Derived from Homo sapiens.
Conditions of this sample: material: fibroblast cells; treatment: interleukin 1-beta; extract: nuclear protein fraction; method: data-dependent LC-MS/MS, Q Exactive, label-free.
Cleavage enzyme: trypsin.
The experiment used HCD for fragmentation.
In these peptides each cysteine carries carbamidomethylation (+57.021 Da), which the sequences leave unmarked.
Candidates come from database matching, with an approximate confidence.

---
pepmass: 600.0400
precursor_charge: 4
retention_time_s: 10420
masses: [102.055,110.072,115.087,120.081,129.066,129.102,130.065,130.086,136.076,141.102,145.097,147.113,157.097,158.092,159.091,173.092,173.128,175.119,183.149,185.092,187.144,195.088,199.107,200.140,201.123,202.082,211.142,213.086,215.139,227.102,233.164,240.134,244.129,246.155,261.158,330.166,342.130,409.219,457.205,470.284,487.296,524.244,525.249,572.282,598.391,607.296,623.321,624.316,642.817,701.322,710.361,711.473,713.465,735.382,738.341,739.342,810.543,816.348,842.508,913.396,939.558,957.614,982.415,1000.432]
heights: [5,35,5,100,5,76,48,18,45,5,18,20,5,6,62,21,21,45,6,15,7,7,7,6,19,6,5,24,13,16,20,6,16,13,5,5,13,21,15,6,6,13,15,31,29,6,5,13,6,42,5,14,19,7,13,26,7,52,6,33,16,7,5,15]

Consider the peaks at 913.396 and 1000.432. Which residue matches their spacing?
Observed difference: 87.036. Matching residue: serine (S). Residue mass: 87.032.

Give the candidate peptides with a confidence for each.
HGKLWSNFWGALSPDEYYAR 0.99

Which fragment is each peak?
102.055  E immonium
110.072  H immonium
120.081  F immonium
129.066  internal-GA
136.076  Y immonium
157.097  internal-SP-CO
158.092  y1-NH3
159.091  W immonium
173.128  internal-LS-CO
175.119  y1
185.092  internal-SP
195.088  b2
201.123  internal-LS
202.082  internal-SN
213.086  internal-PD
246.155  y2
342.130  internal-PDE
409.219  y3
457.205  y7^2+
572.282  y4
607.296  b10^2+
642.817  b11^2+
701.322  y5
816.348  y6
913.396  y7
982.415  y8-H2O
1000.432  y8

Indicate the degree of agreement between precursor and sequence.
Expected m/z 600.0407; deviation -1.2 ppm.

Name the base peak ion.
m/z 120.081 = F immonium; the immonium ion of phenylalanine.

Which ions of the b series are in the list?
b2, b10 and b11.